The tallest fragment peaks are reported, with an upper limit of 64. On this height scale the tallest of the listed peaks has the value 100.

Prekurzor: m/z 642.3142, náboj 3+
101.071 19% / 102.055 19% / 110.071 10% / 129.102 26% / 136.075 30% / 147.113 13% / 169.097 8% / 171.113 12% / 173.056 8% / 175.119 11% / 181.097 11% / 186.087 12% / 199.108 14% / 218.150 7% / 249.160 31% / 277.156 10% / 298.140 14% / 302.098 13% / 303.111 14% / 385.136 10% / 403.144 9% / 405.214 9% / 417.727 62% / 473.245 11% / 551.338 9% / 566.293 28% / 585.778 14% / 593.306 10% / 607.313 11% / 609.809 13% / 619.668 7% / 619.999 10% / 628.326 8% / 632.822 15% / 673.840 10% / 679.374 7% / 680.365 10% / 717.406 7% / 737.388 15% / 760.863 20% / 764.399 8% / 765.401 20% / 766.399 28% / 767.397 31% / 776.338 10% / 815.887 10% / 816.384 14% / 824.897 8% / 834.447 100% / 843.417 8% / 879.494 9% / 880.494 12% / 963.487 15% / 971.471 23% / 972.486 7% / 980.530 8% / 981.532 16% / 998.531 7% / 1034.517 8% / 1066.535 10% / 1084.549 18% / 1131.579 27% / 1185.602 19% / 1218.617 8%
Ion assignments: y1 +R = 175.119; y4 +FTK = 551.338; y5 +E = 680.365; y6 +G = 737.388; y7 +P = 834.447; y7^2 = 417.727; y8 +E = 963.487; y9 +A = 1034.517; y10 +P = 1131.579; y10^2 = 566.293; y11 +S = 1218.617; y11^2 = 609.809; y13^2 +GA = 673.840; y14^2 +C(+71.04) = 760.863; y15^2 +Q = 824.897; b2 +LY = 277.156; b3 +Q = 405.214; y8-H2O^2 = 473.245; y15-H2O^2 = 815.887; y15-NH3^2 = 816.384; b7-H2O = 776.338; a2 = 249.160; internal PA = 169.097; internal PAE = 298.140; internal QC(+71.04) = 303.111; immonium Q = 101.071; immonium E = 102.055; immonium Y = 136.075
Rank 1: LYQC(+71.04)GASPAEPGEFTKR (90%)
Molecular formula: C84H129N23O27S
Theoretical neutral mass: 1923.9149 Da
Mass error: +3.0 ppm
Matched intensity: 54%
Bond coverage: 12 of 16
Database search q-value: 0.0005
Source protein: tRNA modification GTPase MnmE (mnmE, B2UPK5)
Protein's organism: Akkermansia muciniphila
Order taken from the database: L1-Y2, G5-A6, F14-K16

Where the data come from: The sample was obtained from Akkermansia muciniphila ATCC BAA-835. Experimental condition: strain: MucT (ATCC BAA-835); material: cells; medium: basal medium; treatment: vehicle control; time: 12 h. Enzyme used for proteolysis: trypsin. Instrument: Orbitrap Exploris 480 (fragmentation by HCD).